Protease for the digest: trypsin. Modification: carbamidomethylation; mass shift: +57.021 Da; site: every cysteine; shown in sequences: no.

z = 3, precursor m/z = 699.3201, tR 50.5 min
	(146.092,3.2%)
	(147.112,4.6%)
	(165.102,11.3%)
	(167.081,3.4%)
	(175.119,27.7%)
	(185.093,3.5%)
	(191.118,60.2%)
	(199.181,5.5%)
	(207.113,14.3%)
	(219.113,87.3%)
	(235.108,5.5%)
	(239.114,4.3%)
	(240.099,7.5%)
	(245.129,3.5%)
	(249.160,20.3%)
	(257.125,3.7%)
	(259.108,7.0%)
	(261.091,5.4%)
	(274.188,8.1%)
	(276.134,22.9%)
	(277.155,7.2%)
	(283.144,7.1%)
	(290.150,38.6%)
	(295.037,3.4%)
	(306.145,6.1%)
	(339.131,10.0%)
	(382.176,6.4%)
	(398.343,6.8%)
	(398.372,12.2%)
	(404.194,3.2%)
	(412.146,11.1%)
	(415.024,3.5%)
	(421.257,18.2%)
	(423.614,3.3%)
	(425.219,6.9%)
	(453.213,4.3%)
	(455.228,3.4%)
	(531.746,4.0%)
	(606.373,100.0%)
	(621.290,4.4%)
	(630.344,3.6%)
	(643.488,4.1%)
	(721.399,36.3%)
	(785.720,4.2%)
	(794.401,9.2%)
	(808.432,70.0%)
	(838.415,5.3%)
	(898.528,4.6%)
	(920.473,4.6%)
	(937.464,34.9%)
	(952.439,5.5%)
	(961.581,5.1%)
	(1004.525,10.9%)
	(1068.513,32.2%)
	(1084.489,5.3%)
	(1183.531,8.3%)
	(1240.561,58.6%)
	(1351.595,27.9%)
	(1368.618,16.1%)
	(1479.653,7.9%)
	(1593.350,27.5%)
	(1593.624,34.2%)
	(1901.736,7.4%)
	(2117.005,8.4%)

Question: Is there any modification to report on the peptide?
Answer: Yes, report deamidation on N13.

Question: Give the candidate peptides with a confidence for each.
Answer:
1. FAAYFQQGDMESN[Deamidated]GKFVR (very high)

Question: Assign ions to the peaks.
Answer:
* 175.12 = y1
* 191.12 = a2
* 207.11 = internal-AY-CO
* 219.11 = b2
* 235.11 = internal-AY
* 257.13 = internal-QQ
* 261.09 = internal-ME
* 274.19 = y2
* 276.13 = internal-FQ
* 290.15 = b3
* 306.15 = internal-AAY
* 382.18 = internal-AYF
* 404.19 = internal-FQQ
* 421.26 = y3
* 425.22 = a4
* 453.21 = b4
* 606.37 = y5
* 721.40 = y6
* 808.43 = y7
* 937.46 = y8
* 1068.51 = y9
* 1183.53 = y10
* 1240.56 = y11
* 1351.60 = y12-NH3
* 1368.62 = y12
* 1479.65 = y13-NH3